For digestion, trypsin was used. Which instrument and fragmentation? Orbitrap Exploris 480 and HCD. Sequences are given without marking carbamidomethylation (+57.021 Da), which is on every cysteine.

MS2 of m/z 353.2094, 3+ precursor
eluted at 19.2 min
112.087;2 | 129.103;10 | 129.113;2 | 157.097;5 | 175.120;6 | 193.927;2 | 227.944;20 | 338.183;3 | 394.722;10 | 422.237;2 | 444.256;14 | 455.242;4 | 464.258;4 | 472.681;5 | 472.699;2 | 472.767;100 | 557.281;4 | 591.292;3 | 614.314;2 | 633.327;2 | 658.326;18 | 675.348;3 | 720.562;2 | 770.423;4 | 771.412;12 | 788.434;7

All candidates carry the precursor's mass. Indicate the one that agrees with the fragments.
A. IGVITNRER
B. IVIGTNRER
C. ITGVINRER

Chosen: A (IGVITNRER). The b and y ion matches total 7 for A, 4 for B and 3 for C.

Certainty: near certain, 99%
Annotated peaks: 112.09 is R-17 immonium, 129.10 is internal GV-28, 129.11 is R immonium, 157.10 is internal GV, 175.12 is y1, 338.18 is y5^2, 394.72 is y6^2, 444.26 is y7^2, 464.26 is y8-17^2, 472.77 is y8^2, 557.28 is y4-17, 658.33 is y5-17, 675.35 is y5, 770.42 is y6-18, 771.41 is y6-17, 788.43 is y6